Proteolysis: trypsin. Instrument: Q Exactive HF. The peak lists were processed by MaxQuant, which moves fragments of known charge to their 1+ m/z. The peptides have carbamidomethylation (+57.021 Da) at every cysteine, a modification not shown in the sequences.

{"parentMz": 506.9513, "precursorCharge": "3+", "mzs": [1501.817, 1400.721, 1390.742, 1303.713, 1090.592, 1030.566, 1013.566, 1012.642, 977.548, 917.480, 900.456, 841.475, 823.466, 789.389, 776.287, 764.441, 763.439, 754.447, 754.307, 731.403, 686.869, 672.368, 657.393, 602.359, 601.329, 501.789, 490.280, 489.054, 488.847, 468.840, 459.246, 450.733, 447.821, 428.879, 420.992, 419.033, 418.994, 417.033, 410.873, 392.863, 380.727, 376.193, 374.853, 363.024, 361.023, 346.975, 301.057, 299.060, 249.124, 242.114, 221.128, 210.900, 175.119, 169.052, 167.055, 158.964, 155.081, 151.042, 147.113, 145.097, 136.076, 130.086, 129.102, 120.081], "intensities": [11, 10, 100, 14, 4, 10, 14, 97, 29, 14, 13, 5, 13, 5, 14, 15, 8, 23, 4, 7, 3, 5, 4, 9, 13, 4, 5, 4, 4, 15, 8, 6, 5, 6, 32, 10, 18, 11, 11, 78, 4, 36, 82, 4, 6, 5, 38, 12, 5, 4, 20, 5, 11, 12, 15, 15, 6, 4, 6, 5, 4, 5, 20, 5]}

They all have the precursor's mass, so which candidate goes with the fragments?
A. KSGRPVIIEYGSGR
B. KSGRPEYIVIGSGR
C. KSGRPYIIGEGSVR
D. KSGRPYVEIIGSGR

KSGRPYVEIIGSGR, candidate D.

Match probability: 99%
Explained peaks: y1 +R at 175.12, y4 +GSG at 376.19, y6 +II at 602.36, y7 +E at 731.40, y10 +PYV at 1090.59, y12 +GR at 1303.71, y13 +S at 1390.74, b8 at 917.48, b8++ at 459.25, b9 +I at 1030.57, y13-H2O++ at 686.87, b8-NH3 at 900.46, b8-NH3++ at 450.73, immonium Y at 136.08